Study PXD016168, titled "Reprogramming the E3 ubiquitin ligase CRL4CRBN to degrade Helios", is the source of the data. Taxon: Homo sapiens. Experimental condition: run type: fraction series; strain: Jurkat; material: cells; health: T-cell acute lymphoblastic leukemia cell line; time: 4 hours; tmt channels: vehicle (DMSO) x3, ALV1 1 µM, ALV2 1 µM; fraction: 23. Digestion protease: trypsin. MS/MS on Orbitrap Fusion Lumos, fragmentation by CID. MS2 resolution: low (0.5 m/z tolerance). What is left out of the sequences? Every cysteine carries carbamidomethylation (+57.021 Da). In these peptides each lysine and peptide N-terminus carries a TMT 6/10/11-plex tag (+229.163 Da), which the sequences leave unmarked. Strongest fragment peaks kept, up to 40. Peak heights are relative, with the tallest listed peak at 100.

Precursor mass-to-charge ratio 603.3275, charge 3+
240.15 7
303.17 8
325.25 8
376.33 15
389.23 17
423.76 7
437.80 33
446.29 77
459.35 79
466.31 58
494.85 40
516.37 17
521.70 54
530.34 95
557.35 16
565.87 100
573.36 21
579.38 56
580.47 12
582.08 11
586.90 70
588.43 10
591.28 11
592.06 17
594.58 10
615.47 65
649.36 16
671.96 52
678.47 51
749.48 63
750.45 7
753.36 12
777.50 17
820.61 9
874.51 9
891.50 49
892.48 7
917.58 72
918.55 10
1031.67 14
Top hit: YQQQNPAAVLYQR
How sure: 99%
Other possibilities: none close
Chemical formula: C78[13C]4H127N22[15N]O23
Matched intensity: 71%
Bonds covered: 9 of 12
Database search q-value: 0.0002
Marked peaks:
303.17 y2
466.31 y3
579.38 y4
678.47 y5
749.48 y6
820.61 y7
917.58 y8
459.35 y8++
1031.67 y9
516.37 y9++
649.36 b3
325.25 b3++
777.50 b4
389.23 b4++
891.50 b5
494.85 b6++
530.34 b7++
565.87 b8++
615.47 b9++
671.96 b10++
753.36 b11++
874.51 b5-NH3
750.45 y6 13C
892.48 b5 13C
918.55 y8 13C